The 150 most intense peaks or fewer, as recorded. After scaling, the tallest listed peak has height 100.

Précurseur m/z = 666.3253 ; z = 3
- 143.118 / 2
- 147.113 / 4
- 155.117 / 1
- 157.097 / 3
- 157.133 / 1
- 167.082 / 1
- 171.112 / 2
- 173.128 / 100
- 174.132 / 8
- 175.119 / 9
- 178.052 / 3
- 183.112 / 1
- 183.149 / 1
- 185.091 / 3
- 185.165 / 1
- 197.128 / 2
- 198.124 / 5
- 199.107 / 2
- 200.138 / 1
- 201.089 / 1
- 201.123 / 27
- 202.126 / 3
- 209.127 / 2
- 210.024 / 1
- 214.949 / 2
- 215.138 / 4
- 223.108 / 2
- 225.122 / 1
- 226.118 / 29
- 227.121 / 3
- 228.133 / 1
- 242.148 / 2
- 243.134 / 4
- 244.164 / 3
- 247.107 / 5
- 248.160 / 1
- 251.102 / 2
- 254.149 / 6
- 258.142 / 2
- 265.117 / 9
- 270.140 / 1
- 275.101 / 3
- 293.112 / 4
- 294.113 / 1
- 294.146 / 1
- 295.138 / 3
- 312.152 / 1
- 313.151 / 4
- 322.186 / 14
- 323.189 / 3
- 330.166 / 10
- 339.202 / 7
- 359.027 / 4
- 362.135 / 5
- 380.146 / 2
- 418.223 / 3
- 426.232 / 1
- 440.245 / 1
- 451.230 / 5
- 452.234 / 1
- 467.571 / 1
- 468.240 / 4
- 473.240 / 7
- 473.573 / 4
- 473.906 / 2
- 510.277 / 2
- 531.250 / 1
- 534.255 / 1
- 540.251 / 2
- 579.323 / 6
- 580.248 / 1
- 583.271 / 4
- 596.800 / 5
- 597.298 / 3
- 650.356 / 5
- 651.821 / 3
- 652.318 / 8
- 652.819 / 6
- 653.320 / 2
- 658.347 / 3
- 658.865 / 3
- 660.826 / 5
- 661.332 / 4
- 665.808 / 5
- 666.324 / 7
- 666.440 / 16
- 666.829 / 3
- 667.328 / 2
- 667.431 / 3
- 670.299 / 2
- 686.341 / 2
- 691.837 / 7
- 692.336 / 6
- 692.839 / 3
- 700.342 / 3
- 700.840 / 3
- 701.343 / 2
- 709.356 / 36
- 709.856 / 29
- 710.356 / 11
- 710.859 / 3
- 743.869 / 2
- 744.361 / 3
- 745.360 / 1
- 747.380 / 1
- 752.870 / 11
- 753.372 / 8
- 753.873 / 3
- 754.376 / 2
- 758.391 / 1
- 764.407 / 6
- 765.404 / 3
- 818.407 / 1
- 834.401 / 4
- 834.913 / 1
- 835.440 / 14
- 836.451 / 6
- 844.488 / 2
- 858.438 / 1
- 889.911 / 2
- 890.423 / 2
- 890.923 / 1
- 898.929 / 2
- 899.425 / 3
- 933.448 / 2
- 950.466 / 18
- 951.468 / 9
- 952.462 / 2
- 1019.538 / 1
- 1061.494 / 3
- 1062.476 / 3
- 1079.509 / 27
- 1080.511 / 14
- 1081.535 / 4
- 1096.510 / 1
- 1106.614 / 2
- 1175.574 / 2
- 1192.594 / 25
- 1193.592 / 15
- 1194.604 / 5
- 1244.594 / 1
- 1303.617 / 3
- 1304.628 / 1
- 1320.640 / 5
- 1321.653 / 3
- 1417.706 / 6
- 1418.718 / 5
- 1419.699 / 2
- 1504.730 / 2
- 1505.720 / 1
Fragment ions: 175.12 y1 +R | 322.19 y2 +F | 451.23 y3 +E | 226.12 y3++ | 579.32 y4 +K | 650.36 y5 +A | 764.41 y6 +N | 835.44 y7 +A | 418.22 y7++ | 950.47 y8 +D | 1079.51 y9 +E | 1192.59 y10 +L | 596.80 y10++ | 1320.64 y11 +Q | 660.83 y11++ | 1417.71 y12 +P | 709.36 y12++ | 1504.73 y13 +S | 752.87 y13++ | 834.40 y14++ +Y | 898.93 y15++ +E | 201.12 b2 +SI | 330.17 b3 +E | 747.38 y6-NH3 | 818.41 y7-NH3 | 933.45 y8-NH3 | 1061.49 y9-H2O | 1062.48 y9-NH3 | 531.25 y9-H2O++ | 1175.57 y10-NH3 | 1303.62 y11-NH3 | 651.82 y11-H2O++ | 652.32 y11-NH3++ | 743.87 y13-H2O++ | 744.36 y13-NH3++ | 889.91 y15-H2O++ | 183.11 b2-H2O | 312.15 b3-H2O | 173.13 a2 | 666.32 parent+++ | 157.10 int(SP-CO) | 167.08 int(SP-H2O) | 185.09 int(SP) | 200.14 int(AK) | 215.14 int(IE-CO) | 223.11 int(YS-CO) | 225.12 int(IE-H2O) | 242.15 int(QL) | 243.13 int(IE) | 251.10 int(YS) | 258.14 int(KE) | 265.12 int(EY-CO) | 275.10 int(EY-H2O) | 293.11 int(EY) | 295.14 int(SPQ-H2O) | 313.15 int(SPQ) | 339.20 int(PQL) | 362.14 int(EYS-H2O) | 380.15 int(EYS) | 426.23 int(SPQL) | 583.27 int(PQLED) | 174.13 a2 13C | 202.13 b2 13C | 294.11 int(EY) 13C | 323.19 y2 13C | 452.23 y3 13C | 597.30 y10++ 13C | 652.82 y11-NH3++ 13C | 653.32 y11-NH3++ 13C2 | 661.33 y11++ 13C | 709.86 y12++ 13C | 710.36 y12++ 13C2 | 710.86 y12++ 13C3 | 753.37 y13++ 13C | 753.87 y13++ 13C2 | 754.38 y13++ 13C3 | 765.40 y6 13C | 899.43 y15++ 13C | 951.47 y8 13C | 1080.51 y9 13C | 1193.59 y10 13C | 1194.60 y10 13C2 | 1304.63 y11-NH3 13C | 1321.65 y11 13C | 1418.72 y12 13C | 1505.72 y13 13C
Assignment: SIEYSPQLEDANAKEFR 99%
Modifications: none | Monoisotopic mass: 1995.9538 Da | Precursor error: +0.1 ppm | Bond coverage: 15 of 16 | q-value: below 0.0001 | Species: Rattus norvegicus | Measured neutral mass: 1995.954 Da

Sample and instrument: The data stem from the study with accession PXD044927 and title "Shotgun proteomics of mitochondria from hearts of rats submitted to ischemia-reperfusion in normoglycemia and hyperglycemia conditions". The analysed material came from Rattus norvegicus. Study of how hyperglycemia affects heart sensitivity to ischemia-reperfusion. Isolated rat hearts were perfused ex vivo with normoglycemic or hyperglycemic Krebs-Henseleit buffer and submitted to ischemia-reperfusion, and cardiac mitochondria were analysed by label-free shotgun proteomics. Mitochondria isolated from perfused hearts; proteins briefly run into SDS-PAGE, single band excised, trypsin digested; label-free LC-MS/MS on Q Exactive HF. Recorded for this sample: material: cardiac mitochondria; treatment: ex vivo ischemia-reperfusion; medium: hyperglycemic Krebs-Henseleit buffer. Digestion of the proteins employed trypsin. MS used: Q Exactive HF.